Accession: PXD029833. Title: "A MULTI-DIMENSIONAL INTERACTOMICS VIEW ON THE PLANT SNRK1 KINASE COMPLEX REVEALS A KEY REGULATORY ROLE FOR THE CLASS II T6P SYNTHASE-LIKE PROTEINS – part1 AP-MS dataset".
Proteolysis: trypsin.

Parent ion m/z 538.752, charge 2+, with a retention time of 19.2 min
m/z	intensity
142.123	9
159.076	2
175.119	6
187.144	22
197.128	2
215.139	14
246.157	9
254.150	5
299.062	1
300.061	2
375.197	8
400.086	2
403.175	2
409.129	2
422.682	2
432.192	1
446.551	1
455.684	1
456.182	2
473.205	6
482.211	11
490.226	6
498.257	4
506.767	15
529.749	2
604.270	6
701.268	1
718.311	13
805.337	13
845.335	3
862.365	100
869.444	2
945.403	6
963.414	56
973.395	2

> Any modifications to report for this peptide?
No.

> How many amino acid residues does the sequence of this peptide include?
Length: 10 residues.

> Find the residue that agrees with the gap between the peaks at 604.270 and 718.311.
Here the gap is 114.041, a match for asparagine (N) with its residue mass of 114.043.

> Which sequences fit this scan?
ITGSNNDEAR
ID confidence: very high
Next best: n/a

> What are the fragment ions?
y8	862.365
y9	963.414
a2	187.144
b2	215.139
y7	805.337
y6	718.311
y9²⁺	482.211
y2	246.157
y3	375.197
y5	604.270
y9-H2O	945.403
y4	490.226
y1	175.119
b3-H2O	254.150
y8-NH3	845.335
internal TG	159.076
y7²⁺	403.175
parent-H2O²⁺	529.749
y8-H2O²⁺	422.682
b2-H2O	197.128